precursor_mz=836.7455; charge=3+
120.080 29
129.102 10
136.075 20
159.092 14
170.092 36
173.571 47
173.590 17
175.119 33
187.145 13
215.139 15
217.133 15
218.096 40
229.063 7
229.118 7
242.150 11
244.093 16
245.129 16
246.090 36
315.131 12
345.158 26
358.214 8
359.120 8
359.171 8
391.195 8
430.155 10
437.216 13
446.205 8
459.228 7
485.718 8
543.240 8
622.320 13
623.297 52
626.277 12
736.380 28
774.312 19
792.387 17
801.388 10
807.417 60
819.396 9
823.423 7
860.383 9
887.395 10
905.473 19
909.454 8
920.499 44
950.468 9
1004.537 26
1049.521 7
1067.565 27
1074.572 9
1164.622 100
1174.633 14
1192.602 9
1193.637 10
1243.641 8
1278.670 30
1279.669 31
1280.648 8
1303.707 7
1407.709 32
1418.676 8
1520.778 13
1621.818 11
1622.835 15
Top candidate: NMVDAGDAITIENPFLAIWFDR (near certain)
Modified residues: none
Share of listed intensity explained: 65%
Source protein: Alpha-mannosidase 2 (Man2a1, P27046)
Location: 751-772
Precursor neutral mass: 2507.215 Da
Fragment matches:
120.080 immonium F
159.092 immonium W
175.119 y1
187.145 int(IT-CO)
215.139 int(IT)
217.133 int(PF-CO)
218.096 a2
229.063 b2-NH3
244.093 int(EN)
245.129 int(PF)
246.090 b2
315.131 int(AGDA)
345.158 b3
358.214 int(PFL)
359.120 int(DAGD)
359.171 int(NPF)
437.216 y3
623.297 y4
736.380 y5
774.312 b8
807.417 y6
887.395 b9
920.499 y7
1067.565 y8
1164.622 y9
1278.670 y10
1279.669 y10 iso1
1407.709 y11
1520.778 y12
1621.818 y13
1622.835 y13 iso1

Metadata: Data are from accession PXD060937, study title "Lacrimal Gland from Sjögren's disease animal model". The sample was prepared from Mus musculus. Sample conditions: material: lacrimal gland; strain: NOR/LtJ (NOD-derived); health: Sjögren's disease model (dry eye); time: 38 weeks of age; extract: urea lysate, S-Trap tryptic digest. The proteins underwent trypsin digestion. Acquisition details: instrument Orbitrap Fusion ETD, fragmentation HCD.